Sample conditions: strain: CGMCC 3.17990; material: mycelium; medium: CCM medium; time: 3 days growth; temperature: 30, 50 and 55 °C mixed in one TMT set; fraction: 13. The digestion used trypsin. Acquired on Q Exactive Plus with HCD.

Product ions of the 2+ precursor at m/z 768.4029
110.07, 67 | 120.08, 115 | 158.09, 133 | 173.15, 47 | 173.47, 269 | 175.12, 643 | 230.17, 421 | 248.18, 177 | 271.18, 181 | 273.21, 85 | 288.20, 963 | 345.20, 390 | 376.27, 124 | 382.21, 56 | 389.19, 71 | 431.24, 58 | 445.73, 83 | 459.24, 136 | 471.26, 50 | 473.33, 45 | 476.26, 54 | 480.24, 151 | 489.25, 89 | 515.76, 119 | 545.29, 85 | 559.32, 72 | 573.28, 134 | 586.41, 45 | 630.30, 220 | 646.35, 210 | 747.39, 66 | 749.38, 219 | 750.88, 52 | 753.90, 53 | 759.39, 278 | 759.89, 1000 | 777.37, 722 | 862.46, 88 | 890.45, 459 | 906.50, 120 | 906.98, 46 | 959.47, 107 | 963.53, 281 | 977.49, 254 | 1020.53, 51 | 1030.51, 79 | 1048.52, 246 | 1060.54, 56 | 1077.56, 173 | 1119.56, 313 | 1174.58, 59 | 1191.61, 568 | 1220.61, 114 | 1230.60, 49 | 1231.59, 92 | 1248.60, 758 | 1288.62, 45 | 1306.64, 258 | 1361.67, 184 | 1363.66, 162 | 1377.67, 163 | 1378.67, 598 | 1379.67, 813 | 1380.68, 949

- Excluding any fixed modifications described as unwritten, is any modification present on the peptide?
  Reportable modification: yes; a TMT 6/10/11-plex tag on the N-terminus.

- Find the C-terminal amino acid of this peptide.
  Arginine, i.e. R.

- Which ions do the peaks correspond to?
  y1 175.12, y2 288.20, y5 559.32, y6 646.35, y8 906.50, y9 963.53, y10 1077.56, y11 1191.61, b1 345.20, b2 459.24, b3 573.28, b4 630.30, b5 777.37, b6 890.45, b7 977.49, b8 1048.52, b9 1119.56, b10 1248.60, y1-NH3 158.09, y2-NH3 271.18, y4-NH3 471.26, y10-NH3 1060.54, y11-NH3 1174.58, b7-H2O 959.47, b8-H2O 1030.51, b10-H2O 1230.60, b10-NH3 1231.59, a2 431.24, a3 545.29, a5 749.38, a6 862.46, a8 1020.53, a10 1220.61, precursor-NH3 2+ 759.89, immonium F 120.08, cleaved tag 230.17

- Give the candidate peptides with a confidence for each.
  [TMT6plex]-DNNGFISAAELR (0.99)

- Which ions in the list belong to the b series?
  b1, b2, b3, b4, b5, b6, b7, b8, b9 and b10.